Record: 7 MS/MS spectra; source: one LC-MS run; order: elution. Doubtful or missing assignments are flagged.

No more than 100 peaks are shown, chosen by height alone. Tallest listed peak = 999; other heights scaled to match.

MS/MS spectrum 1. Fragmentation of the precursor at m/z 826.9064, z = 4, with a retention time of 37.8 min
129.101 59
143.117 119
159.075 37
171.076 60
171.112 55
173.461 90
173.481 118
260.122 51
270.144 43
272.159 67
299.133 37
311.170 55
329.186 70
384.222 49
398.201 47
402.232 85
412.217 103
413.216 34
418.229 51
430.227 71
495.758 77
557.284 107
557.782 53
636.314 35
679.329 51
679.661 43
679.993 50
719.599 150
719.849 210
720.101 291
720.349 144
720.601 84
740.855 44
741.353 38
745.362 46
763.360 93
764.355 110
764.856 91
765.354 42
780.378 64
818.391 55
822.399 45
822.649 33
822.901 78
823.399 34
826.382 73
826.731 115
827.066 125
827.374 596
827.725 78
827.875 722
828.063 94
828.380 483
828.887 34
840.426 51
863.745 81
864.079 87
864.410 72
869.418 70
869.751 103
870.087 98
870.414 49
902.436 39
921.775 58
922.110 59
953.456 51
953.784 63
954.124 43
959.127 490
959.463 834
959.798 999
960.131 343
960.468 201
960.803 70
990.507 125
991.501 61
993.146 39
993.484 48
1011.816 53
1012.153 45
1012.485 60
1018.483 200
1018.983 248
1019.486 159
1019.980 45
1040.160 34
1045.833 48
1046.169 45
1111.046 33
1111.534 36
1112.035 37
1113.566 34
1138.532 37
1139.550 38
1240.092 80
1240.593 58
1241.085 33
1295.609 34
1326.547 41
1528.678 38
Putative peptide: GLTGTP[Oxidation]GVQGAEGKP[Oxidation]GPLGAP[Oxidation]GEDGRP[Oxidation]GPAGSP[Oxidation]GTK (speculative, 15%); else GLTGTP[Oxidation]GVQGAEGKP[Oxidation]GPLGAP[Oxidation]GEDGRP[Oxidation]GP[Oxidation]AGSPGTK (speculative, 15%)
Localization is not certain.
Identified fragments for the first candidate: y1-H2O at 129.101, a2 at 143.117, b2 at 171.112, int(TGT) at 260.122, int(P[Oxidation]GV) at 270.144, b3 at 272.159, int(GAP[Oxidation]G) at 299.133, b4-H2O at 311.170, b4 at 329.186, int(P[Oxidation]GVQ) at 398.201, a5 at 402.232, b5-H2O at 412.217, y4 at 418.229, b5 at 430.227, y12(2+) at 557.284, y12(2+) 13C at 557.782, y14(2+) at 679.329, y16(2+) at 764.355, y16(2+) 13C at 764.856, y16(2+) 13C2 at 765.354, precursor-H2O(4+) at 822.399, precursor-NH3(4+) at 822.649, precursor-NH3(4+) 13C at 822.901, y28(3+) at 869.418, y28(3+) 13C at 869.751, y28(3+) 13C2 at 870.087, y28(3+) 13C3 at 870.414, y29(3+) at 902.436, y21-NH3(2+) at 953.456, y31(3+) at 959.127, y31(3+) 13C at 959.463, y31(3+) 13C2 at 959.798, y31(3+) 13C3 at 960.131, y33(3+) at 1011.816, y33(3+) 13C at 1012.153, y33(3+) 13C2 at 1012.485, y22(2+) at 1018.483, y22(2+) 13C at 1018.983, y22(2+) 13C2 at 1019.486, y22(2+) 13C3 at 1019.980, y24(2+) at 1111.046, y12 at 1113.566

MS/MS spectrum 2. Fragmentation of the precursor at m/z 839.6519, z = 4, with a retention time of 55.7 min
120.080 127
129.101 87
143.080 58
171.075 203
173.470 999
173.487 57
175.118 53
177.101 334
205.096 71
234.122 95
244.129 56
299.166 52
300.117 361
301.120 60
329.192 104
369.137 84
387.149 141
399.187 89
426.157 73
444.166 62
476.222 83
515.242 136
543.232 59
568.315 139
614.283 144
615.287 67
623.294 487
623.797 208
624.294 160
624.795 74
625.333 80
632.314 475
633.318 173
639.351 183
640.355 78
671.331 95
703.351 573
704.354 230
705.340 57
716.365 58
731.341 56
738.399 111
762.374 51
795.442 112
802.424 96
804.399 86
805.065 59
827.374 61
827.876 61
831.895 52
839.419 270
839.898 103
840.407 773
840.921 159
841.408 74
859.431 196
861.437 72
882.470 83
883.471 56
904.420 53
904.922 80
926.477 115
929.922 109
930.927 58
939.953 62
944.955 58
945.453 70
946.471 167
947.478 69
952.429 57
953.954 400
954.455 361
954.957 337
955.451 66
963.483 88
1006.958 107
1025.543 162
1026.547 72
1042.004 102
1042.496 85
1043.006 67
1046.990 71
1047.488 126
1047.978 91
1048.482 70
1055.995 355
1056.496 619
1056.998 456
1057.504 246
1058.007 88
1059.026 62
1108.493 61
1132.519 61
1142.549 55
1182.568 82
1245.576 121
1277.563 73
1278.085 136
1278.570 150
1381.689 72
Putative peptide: GFP[Oxidation]GLDGAKGDTGP[Oxidation]AGPKGEP[Oxidation]GVP[Oxidation]GESGVAGVM[Oxidation]GPR (speculative, 20%); else GFP[Oxidation]GLDGAKGDTGPAGP[Oxidation]KGEP[Oxidation]GVP[Oxidation]GESGVAGVM[Oxidation]GPR (speculative, 15%)
Localization is not certain.
Identified fragments for the first candidate: immonium F at 120.080, y1 at 175.118, a2 at 177.101, b2 at 205.096, int(SGV) at 244.129, int(GEP[Oxidation]) at 300.117, int(GEP[Oxidation]) 13C at 301.120, y3 at 329.192, int(DTGP[Oxidation]) at 387.149, int(P[Oxidation]GLD) at 399.187, int(P[Oxidation]GESG) at 444.166, y4 at 476.222, y6-CH4SO at 568.315, y13-H2O(2+) at 614.283, y13(2+) at 623.294, y13(2+) 13C at 623.797, y13(2+) 13C2 at 624.294, y13(2+) 13C3 at 624.795, y6 at 632.314, y6 13C at 633.318, y7-CH4SO at 639.351, y7-CH4SO 13C at 640.355, y7 at 703.351, y7 13C at 704.354, b8 at 731.341, y9-CH4SO at 795.442, y8 at 802.424, b9 at 859.431, y10-CH4SO at 882.470, y10-CH4SO 13C at 883.471, y10 at 946.471, y10 13C at 947.478, y20(2+) at 963.483, b23-H2O(2+) at 1046.990, b23-NH3(2+) at 1047.488, b23(2+) at 1055.995, b23(2+) 13C at 1056.496, b23(2+) 13C2 at 1056.998, b23(2+) 13C3 at 1057.504, b12 at 1132.519, y13 at 1245.576, b28(2+) at 1277.563

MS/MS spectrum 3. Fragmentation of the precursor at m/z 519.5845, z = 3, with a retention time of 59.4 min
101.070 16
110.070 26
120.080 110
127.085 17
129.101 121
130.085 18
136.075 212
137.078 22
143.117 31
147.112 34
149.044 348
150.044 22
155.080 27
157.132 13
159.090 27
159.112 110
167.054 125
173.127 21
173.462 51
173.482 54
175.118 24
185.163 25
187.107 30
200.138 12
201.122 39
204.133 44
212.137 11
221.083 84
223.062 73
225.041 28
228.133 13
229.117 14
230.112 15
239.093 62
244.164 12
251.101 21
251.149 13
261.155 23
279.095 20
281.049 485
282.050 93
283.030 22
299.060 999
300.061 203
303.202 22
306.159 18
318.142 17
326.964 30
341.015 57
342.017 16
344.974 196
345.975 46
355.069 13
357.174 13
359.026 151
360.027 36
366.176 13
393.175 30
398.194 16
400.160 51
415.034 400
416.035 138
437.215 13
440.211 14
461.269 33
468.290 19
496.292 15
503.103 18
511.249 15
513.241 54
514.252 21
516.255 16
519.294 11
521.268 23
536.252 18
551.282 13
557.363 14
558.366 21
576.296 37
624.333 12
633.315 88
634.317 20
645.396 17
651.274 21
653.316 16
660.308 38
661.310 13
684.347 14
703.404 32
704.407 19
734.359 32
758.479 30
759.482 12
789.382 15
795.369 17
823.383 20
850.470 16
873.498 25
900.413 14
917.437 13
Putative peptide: FDHIFYTGN[Deamidated]GTVGK (firm, 98%)
Identified fragments: immonium H at 110.070, immonium F at 120.080, y1-H2O at 129.101, y1-NH3 at 130.085, immonium Y at 136.075, immonium Y 13C at 137.078, y1 at 147.112, y2-NH3 at 187.107, y2 at 204.133, y3 at 303.202, b3 at 400.160, y9-H2O(2+) at 440.211, y5 at 461.269, b4 at 513.241, y6 at 576.296, y7 at 633.315, y7 13C at 634.317, b5 at 660.308, b5 13C at 661.310, y8 at 734.359, b6 at 823.383

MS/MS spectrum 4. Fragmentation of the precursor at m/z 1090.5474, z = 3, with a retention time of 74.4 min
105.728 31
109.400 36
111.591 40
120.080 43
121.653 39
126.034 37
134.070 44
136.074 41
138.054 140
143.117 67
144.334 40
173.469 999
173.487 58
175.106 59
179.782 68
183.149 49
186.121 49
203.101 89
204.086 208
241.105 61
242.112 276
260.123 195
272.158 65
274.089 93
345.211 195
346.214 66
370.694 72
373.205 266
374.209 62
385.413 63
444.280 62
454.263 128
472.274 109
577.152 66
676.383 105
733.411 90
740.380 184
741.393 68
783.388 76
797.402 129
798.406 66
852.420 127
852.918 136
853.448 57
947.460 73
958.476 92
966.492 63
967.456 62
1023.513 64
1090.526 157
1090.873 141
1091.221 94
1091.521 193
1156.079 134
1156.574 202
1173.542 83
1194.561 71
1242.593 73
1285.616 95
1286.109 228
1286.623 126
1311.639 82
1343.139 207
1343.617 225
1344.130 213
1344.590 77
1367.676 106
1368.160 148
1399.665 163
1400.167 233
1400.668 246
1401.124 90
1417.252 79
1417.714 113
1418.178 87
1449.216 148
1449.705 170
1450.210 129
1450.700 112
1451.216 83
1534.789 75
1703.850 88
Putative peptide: TTGIVLDSGDGVTHNVPIYE[Carbamidomethyl]GYALPHAIM[Oxidation]R (speculative, 20%); else TTGIVLDSGDGVTHNVPIYEGYALPH[Carbamidomethyl]AIM[Oxidation]R (speculative, 10%); else TTGIVLDSGDGVTHNVPIYE[Carbamidomethyl]GYALP[Oxidation]HAIMR (speculative, 5%)
Localization is not certain.
Identified fragments for the first candidate: immonium Y at 136.074, a2 at 175.106, b2 at 203.101, b3-H2O at 242.112, b3 at 260.123, int(TGI) at 272.158, a4 at 345.211, a4 13C at 346.214, y6(2+) at 370.694, b4 at 373.205, b4 13C at 374.209, a5 at 444.280, b5-H2O at 454.263, b5 at 472.274, y6-CH4SO at 676.383, y6 at 740.380, y14(2+) at 852.420, y14(2+) 13C at 852.918, y7 at 853.448, y20(2+) at 1156.079, y20(2+) 13C at 1156.574, b22(2+) at 1173.542, y23(2+) at 1285.616, y23(2+) 13C at 1286.109, y24(2+) at 1343.139, y25-CH4SO(2+) at 1367.676, y25(2+) at 1399.665, y25(2+) 13C at 1400.167, y25(2+) 13C2 at 1400.668, b27(2+) at 1418.178, y26(2+) at 1449.216, y26(2+) 13C at 1449.705, y26(2+) 13C2 at 1450.210, y26(2+) 13C3 at 1450.700, y14 at 1703.850

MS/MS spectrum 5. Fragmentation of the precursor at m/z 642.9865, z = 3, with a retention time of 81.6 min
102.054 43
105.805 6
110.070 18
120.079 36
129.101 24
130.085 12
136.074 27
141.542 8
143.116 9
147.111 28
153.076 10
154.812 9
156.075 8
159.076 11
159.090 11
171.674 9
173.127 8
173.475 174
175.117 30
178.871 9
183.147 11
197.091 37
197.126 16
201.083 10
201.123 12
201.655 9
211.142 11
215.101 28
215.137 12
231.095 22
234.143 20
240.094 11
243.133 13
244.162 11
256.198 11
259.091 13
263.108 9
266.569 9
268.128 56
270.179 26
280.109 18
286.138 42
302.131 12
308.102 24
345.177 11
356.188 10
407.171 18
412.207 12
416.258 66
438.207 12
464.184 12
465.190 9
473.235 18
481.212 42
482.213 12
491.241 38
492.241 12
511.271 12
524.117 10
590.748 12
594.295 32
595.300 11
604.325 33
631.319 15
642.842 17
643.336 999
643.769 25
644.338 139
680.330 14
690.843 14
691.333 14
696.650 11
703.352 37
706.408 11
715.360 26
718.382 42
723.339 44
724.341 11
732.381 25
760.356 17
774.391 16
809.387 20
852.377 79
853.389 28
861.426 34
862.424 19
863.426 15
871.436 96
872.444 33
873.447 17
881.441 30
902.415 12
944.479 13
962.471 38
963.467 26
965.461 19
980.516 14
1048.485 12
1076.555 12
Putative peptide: [Carbamyl]-HTQALEELTEQLEQSK (fair, 75%)
Identified fragments: immonium E at 102.054, immonium H at 110.070, y1-H2O at 129.101, y1-NH3 at 130.085, y1 at 147.111, a1 at 153.076, y2 at 234.143, y3-NH3 at 345.177, b4-NH3 at 464.184, y4-H2O at 473.235, b4 at 481.212, b4 13C at 482.213, y4 at 491.241, y4 13C at 492.241, b5 at 594.295, b5 13C at 595.300, y5 at 604.325, y6-NH3 at 715.360, b6 at 723.339, b6 13C at 724.341, y6 at 732.381, b7 at 852.377, y7 at 861.426, y7 13C at 862.424, y7 13C2 at 863.426, y8 at 962.471, y8 13C at 963.467, b8 at 965.461

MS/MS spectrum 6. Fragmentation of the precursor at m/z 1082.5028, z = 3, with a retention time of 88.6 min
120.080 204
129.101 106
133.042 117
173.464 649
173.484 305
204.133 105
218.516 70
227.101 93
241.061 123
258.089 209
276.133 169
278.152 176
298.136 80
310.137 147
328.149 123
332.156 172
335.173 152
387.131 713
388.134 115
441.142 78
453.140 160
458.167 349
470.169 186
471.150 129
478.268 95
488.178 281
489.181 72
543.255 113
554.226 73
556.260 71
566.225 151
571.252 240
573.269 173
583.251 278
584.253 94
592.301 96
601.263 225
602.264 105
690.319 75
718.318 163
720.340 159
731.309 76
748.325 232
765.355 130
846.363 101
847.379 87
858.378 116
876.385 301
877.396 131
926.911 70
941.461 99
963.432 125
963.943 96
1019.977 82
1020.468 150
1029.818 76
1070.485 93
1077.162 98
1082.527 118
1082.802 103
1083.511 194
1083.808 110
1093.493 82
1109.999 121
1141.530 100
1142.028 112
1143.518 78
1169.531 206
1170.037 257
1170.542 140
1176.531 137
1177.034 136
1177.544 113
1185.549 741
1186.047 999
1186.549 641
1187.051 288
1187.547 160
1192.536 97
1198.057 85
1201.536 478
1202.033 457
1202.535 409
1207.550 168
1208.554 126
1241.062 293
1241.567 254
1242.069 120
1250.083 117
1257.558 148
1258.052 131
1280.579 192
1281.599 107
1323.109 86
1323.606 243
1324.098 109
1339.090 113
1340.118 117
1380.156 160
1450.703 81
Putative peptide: C[Carbamidomethyl]PETLFQPSFIGMESAGIHE[Carbamidomethyl]TTYNSIMK (tentative, 55%); else C[Carbamidomethyl]PETLFQPSFIGMESAGIH[Carbamidomethyl]ETTYNSIMK (speculative, 15%)
Localization is not certain.
Identified fragments for the first candidate: immonium F at 120.080, y1-H2O at 129.101, a1 at 133.042, b2 at 258.089, y2 at 278.152, int(PET-H2O) at 310.137, int(PET) at 328.149, int(PSF) at 332.156, b3 at 387.131, b3 13C at 388.134, b4-H2O at 470.169, y4 at 478.268, b4 at 488.178, b4 13C at 489.181, a5 at 573.269, b5-H2O at 583.251, b5-H2O 13C at 584.253, y5 at 592.301, b5 at 601.263, b5 13C at 602.264, b6 at 748.325, b7-H2O at 858.378, b7 at 876.385, b7 13C at 877.396, y17(2+) at 963.432, y18(2+) at 1019.977, y19(2+) at 1093.493, y9 at 1143.518, y21-H2O(2+) at 1176.531, y21-H2O(2+) 13C at 1177.034, y21-H2O(2+) 13C2 at 1177.544, y21(2+) at 1185.549, y21(2+) 13C at 1186.047, y21(2+) 13C2 at 1186.549, y21(2+) 13C3 at 1187.051, b10 at 1207.550, b10 13C at 1208.554, y22-NH3(2+) at 1241.062, y22-NH3(2+) 13C at 1241.567, y22-NH3(2+) 13C2 at 1242.069, y10 at 1280.579, y23(2+) at 1323.109, y23(2+) 13C at 1323.606, y23(2+) 13C2 at 1324.098, y12 at 1450.703

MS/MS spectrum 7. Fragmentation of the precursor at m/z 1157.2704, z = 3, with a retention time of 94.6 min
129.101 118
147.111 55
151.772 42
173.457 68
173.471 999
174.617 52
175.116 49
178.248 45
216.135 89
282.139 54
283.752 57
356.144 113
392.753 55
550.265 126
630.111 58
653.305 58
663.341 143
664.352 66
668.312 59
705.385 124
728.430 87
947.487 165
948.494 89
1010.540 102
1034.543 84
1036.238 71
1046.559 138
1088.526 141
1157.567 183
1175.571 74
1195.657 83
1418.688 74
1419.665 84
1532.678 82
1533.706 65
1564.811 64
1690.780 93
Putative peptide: LSKPVTTPEEIAQVATISANGDAEVGNIISNAMK as its M+1 isotope (tentative, 55%); else LSKPVTTPEEIAQVATISAN[Deamidated]GDAEVGNIISNAMK (speculative, 5%)
A deamidated peptide is hard to tell from a heavier isotope of the unmodified one.
Identified fragments for the first candidate: y1-H2O at 129.101, y1 at 147.111, int(PEE) at 356.144, y5 at 550.265, y6 at 663.341, y9 at 947.487, y9 13C at 948.494, y10 at 1046.559, b11 at 1195.657, y14 at 1418.688, y17 at 1690.780

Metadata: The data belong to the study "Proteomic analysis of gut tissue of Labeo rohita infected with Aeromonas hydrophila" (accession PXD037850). The sample was sourced from Labeo rohita. Experimental condition: material: intestine tissue; treatment: vehicle (PBS injection); time: 48 hours post infection. Digestion enzyme: trypsin. Instrument: Orbitrap Fusion; fragmentation: HCD.